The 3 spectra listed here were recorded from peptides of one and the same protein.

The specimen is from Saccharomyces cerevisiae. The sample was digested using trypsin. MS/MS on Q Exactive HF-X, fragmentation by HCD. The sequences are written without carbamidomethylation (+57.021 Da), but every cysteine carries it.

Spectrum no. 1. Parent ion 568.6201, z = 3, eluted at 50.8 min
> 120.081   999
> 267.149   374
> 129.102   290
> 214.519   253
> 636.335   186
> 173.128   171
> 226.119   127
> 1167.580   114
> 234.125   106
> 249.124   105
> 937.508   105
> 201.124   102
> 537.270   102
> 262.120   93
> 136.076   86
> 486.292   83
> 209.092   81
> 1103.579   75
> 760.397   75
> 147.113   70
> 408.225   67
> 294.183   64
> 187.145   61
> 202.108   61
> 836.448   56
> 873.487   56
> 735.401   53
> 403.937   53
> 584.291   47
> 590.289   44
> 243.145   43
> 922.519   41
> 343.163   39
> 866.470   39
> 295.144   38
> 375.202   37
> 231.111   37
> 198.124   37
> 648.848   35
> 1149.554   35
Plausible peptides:
#1 FFNKPSM(ox)TVVENFK: 99%
Fragment matches: F immonium at 120.081, y1-H2O at 129.102, y1 at 147.113, internal-TV-CO at 173.128, internal-TV at 201.124, internal-FN-CO at 234.125, internal-NK at 243.145, internal-FN at 262.120, a2 at 267.149, y2 at 294.183, b2 at 295.144, internal-VEN at 343.163, y3 at 408.225, y4 at 537.270, b10++ at 584.291, y5 at 636.335, y6 at 735.401, y7 at 836.448, y10-CH4SO at 1103.579, b10-H2O at 1149.554, b10 at 1167.580

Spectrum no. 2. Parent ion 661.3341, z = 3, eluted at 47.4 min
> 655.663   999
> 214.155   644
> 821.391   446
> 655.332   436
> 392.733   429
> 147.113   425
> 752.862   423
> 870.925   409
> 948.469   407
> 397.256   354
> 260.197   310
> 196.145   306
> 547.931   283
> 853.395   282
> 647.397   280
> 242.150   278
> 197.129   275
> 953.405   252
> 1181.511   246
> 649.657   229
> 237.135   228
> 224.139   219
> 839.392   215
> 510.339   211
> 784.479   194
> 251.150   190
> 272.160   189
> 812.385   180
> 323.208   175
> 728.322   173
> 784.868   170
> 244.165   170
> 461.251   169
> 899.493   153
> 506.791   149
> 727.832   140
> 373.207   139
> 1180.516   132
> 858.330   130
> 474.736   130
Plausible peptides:
#1 QIVHFDDDIDHHLHLK: 99%
Fragment matches: y1 at 147.113, a2 at 214.155, b2-H2O at 224.139, internal-VH at 237.135, b2 at 242.150, internal-HL at 251.150, y2 at 260.197, b3-H2O at 323.208, y6++ at 392.733, y3 at 397.256, b4-NH3 at 461.251, y8++ at 506.791, y4 at 510.339, y13+++ at 547.931, y5 at 647.397, precursor-H2O+++ at 655.332, precursor-NH3+++ at 655.663, b12-H2O++ at 727.832, b12-NH3++ at 728.322, y12++ at 752.862, b13-NH3++ at 784.868, y13-H2O++ at 812.385, y13++ at 821.391, b14-NH3++ at 853.395, y14++ at 870.925, y7 at 899.493, b8-NH3 at 953.405, b10-H2O at 1180.516, b10-NH3 at 1181.511

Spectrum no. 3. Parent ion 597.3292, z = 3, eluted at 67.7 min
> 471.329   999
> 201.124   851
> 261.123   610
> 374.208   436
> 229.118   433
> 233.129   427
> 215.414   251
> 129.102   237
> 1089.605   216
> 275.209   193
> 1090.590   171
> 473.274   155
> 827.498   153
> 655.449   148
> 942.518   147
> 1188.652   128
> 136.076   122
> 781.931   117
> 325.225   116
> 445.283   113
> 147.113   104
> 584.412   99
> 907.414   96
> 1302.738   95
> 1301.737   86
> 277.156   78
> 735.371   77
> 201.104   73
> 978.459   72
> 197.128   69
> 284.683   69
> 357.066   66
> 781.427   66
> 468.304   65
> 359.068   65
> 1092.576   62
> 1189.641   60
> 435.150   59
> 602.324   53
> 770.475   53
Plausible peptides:
#1 VEPYLVFDGDAIPVKK: 99%
Fragment matches: y1-H2O at 129.102, Y immonium at 136.076, y1 at 147.113, internal-PV at 197.128, a2 at 201.124, b2 at 229.118, internal-PY-CO at 233.129, internal-PY at 261.123, y2 at 275.209, internal-YL at 277.156, internal-PVK at 325.225, internal-PYL at 374.208, internal-FDGD at 435.150, y4 at 471.329, internal-PYLV at 473.274, y5 at 584.412, b5 at 602.324, y6 at 655.449, internal-PYLVFD at 735.371, y7 at 770.475, y14++ at 781.427, y14++ M+1 at 781.931, y8 at 827.498, y9 at 942.518, y10 at 1089.605, y11 at 1188.652, y12 at 1301.737, y12 M+1 at 1302.738

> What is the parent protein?
Exodeoxyribonuclease 1 (EXO1, P39875).

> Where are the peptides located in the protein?
VEPYLVFDGDAIPVKK (71-86), QIVHFDDDIDHHLHLK (329-344), FFNKPSMTVVENFK (447-460).

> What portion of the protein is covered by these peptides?
Residue count: 46 covered of 702 total (7%).